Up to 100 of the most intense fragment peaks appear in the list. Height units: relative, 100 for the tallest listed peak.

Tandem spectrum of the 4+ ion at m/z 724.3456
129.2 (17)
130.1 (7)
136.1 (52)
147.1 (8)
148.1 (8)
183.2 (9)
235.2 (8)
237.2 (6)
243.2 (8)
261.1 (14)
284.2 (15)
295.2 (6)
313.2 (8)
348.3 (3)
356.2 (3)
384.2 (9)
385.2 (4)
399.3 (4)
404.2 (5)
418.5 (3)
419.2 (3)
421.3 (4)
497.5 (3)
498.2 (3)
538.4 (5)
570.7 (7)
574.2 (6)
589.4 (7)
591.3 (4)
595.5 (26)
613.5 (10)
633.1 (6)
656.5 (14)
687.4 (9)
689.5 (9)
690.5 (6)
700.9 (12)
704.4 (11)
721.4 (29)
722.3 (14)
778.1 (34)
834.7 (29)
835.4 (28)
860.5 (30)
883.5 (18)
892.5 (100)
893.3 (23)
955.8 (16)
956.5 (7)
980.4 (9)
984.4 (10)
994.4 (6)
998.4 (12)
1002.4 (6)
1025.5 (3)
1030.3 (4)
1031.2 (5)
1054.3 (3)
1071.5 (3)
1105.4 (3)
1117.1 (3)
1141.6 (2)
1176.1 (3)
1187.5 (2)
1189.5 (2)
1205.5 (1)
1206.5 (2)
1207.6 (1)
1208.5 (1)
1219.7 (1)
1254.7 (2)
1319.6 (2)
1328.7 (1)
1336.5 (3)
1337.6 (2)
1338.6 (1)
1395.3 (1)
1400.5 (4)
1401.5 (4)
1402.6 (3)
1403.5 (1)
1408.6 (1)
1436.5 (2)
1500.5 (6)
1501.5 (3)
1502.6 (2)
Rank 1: QEYTSLLYIPSQAPWDM(ox)WNRDHK
P(correct): 0.99
PTMs: oxidation on M17; Molecular formula: C131H188N34O39S; Monoisotopic mass: 2893.3494 Da; Precursor error: +1.4 ppm; Intensity explained: 45%; Cleavages seen: 10 of 22; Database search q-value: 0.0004; Order not fixed by the main ion series: Q1-Y3, T4-L7, S11-A13, P14-D16, M17-R20
Peak identities: 129.2 = y1-H2O; 136.1 = imm. Y; 147.1 = y1; 284.2 = y2; 399.3 = y3; 421.3 = b3; 591.3 = b5-H2O; 595.5 = y14+++; 633.1 = y15+++; 687.4 = y16+++; 700.9 = y10++; 704.4 = b6-H2O; 835.4 = b7; 883.5 = y14-H2O++; 892.5 = y14++; 980.4 = b8-H2O; 984.4 = y7-H2O; 998.4 = b8; 1002.4 = y7; 1208.5 = b10; 1400.5 = y10; 1401.5 = y10 13C

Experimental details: Digested with trypsin. Fragmentation was carried out by HCD, with Orbitrap Fusion as the instrument. MS2 resolution: low (0.5 m/z tolerance).